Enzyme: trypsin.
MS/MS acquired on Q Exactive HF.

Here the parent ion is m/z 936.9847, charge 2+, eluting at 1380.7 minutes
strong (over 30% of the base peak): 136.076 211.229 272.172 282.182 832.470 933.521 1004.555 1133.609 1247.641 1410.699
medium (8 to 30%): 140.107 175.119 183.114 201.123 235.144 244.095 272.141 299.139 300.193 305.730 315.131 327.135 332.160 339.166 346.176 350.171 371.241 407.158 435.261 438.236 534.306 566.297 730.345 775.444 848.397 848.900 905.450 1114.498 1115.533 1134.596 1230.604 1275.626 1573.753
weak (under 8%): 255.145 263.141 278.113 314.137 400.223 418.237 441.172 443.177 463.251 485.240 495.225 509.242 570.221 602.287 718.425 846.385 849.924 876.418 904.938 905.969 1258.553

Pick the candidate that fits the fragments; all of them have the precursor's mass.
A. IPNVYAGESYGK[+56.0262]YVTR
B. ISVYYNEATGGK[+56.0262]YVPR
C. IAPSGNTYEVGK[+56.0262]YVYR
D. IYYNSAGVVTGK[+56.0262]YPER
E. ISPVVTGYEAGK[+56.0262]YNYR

It is B, ISVYYNEATGGK[+56.0262]YVPR. Matches (b and y ions) = 2 for A, 16 for B, 3 for C, 2 for D and 3 for E.

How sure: fairly confident, 90%
Annotated peaks: y1 at 175.119, y2 at 272.172, y3 at 371.241, y4 at 534.306, y5 at 718.425, y6 at 775.444, y7 at 832.470, y8 at 933.521, y9 at 1004.555, y11 at 1247.641, y12 at 1410.699, y13 at 1573.753, b2 at 201.123, b3 at 300.193, b4 at 463.251, b15++ at 849.924, y2-NH3 at 255.145, y11-NH3 at 1230.604, b2-H2O at 183.114, b3-H2O at 282.182, a4 at 435.261, internal VY-CO at 235.144, internal NE at 244.095, internal VY at 263.141, internal YN at 278.113, internal YY-CO at 299.139, internal NEA at 315.131, internal YY at 327.135, internal SVY-H2O at 332.160, internal SVY at 350.171, internal TGGK[+56.0262] at 400.223, internal YNE at 407.158, internal YYNE at 570.221, immonium Y at 136.076